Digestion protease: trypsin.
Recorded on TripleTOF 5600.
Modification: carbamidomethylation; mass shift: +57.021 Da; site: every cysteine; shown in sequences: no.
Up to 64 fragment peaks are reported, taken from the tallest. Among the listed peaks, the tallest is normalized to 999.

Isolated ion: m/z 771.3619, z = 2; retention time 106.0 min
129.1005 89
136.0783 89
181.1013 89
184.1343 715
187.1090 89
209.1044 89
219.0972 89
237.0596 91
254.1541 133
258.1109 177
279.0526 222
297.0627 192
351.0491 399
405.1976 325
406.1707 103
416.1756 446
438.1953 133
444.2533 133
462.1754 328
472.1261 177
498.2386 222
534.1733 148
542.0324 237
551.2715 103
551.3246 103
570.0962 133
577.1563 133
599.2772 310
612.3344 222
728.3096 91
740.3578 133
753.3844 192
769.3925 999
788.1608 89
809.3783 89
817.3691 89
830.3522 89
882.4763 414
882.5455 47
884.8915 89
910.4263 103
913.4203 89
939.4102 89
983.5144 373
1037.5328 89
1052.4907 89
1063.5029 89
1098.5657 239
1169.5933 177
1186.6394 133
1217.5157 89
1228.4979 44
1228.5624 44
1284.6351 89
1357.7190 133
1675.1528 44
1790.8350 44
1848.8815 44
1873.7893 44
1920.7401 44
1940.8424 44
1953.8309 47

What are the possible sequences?
AGEDADTLGLTGHER
Reliability: very high, 99%

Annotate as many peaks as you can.
258.1109  b3
498.2386  y4
769.3925  y7
830.3522  b9
882.4763  y8
983.5144  y9
1098.5657  y10
1169.5933  y11
1284.6351  y12

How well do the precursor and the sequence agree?
We calculate m/z 771.3632, so the error is -1.6 ppm.